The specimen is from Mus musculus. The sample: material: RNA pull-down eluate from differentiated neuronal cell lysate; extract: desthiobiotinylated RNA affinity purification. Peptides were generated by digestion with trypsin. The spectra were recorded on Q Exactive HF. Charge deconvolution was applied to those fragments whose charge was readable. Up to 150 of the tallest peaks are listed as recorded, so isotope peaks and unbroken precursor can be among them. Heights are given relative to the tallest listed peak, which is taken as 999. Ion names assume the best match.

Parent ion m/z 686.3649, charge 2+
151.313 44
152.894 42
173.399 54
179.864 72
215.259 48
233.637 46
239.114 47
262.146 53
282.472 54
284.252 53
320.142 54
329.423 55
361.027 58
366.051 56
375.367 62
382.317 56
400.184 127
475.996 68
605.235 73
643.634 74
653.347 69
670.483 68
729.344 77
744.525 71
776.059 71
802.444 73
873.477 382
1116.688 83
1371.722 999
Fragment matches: 400.184 is b4, 802.444 is y8, 873.477 is y9, 1371.722 is precursor
First choice: VGNEVATGTGPNKK
Estimated probability: 60%
Lower-ranked matches: anything else [40%]
Measured neutral mass: 1370.715 Da